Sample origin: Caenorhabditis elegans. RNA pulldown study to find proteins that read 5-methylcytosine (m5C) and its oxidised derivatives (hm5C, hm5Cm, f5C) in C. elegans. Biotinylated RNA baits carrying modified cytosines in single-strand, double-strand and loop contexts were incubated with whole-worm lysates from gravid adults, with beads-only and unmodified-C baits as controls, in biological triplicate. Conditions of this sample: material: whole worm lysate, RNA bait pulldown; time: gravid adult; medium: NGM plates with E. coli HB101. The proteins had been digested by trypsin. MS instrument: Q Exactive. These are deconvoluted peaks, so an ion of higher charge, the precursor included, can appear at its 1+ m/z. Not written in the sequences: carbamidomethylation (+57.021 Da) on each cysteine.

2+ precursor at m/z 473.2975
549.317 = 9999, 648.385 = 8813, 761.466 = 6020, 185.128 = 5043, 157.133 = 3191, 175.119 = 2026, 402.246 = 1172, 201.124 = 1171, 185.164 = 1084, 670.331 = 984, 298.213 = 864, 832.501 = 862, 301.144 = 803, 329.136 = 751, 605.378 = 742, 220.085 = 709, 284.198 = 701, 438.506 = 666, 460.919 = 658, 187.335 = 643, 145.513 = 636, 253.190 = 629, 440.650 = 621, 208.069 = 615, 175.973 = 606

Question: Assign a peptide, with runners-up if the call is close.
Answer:
1. LAIVFLNR, probability 99%

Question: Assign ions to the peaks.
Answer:
  157.133 a2
  175.119 y1
  185.128 b2
  284.198 AIV internal
  298.213 b3
  402.246 y3
  549.317 y4
  648.385 y5
  761.466 y6
  832.501 y7